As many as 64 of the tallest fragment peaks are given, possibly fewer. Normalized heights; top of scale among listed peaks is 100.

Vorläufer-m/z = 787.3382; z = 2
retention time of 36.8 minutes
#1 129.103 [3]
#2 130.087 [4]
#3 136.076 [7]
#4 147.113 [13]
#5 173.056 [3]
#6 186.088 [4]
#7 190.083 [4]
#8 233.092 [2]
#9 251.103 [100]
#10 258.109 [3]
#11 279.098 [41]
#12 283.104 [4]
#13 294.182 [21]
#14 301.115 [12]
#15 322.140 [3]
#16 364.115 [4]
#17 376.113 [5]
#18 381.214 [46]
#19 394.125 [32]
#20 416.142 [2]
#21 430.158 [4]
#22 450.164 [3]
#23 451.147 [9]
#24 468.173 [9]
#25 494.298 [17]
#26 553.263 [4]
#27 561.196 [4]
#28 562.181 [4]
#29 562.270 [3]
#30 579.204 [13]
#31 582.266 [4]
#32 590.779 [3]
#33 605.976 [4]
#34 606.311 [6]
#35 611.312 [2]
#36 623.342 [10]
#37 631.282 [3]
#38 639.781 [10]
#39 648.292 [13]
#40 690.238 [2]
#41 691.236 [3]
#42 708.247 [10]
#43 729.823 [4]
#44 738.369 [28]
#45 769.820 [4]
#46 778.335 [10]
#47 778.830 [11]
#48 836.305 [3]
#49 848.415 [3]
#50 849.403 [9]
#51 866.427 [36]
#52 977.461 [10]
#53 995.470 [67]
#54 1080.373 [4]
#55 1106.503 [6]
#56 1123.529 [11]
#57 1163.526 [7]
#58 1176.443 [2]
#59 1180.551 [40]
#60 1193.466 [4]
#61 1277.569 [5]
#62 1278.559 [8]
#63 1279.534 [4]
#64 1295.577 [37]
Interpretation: DYDGQEQDELSFK (99%)
Mods: none
Calculated mass: 1572.6580 Da
Precursor mass error: +2.4 ppm
Backbone bonds with an ion: 12 of 12
Measured neutral mass: 1572.662 Da
Annotated peaks: 129.103 (y1-H2O); 130.087 (y1-NH3); 136.076 (Imm-Y); 147.113 (y1); 173.056 (int DG); 186.088 (int GQ); 251.103 (a2); 258.109 (int QE); 279.098 (b2); 294.182 (y2); 301.115 (int DGQ); 376.113 (b3-H2O); 381.214 (y3); 394.125 (b3); 430.158 (int DGQE); 451.147 (b4); 494.298 (y4); 553.263 (y9-H2O++); 561.196 (b5-H2O); 562.181 (b5-NH3); 562.270 (y9++); 579.204 (b5); 582.266 (y10-NH3++); 590.779 (y10++); 606.311 (y5-NH3); 623.342 (y5); 639.781 (y11-NH3++); 648.292 (y11++); 690.238 (b6-H2O); 708.247 (b6); 729.823 (y12++); 738.369 (y6); 778.335 (parent-H2O++); 778.830 (parent-NH3++); 836.305 (b7); 848.415 (y7-H2O); 849.403 (y7-NH3); 866.427 (y7); 977.461 (y8-H2O); 995.470 (y8); 1080.373 (b9); 1106.503 (y9-NH3); 1123.529 (y9); 1163.526 (y10-NH3); 1176.443 (b10-NH3); 1180.551 (y10); 1193.466 (b10); 1277.569 (y11-H2O); 1278.559 (y11-NH3); 1295.577 (y11)

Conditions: Sample origin: Homo sapiens. Tandem mass spectra were obtained by HCD.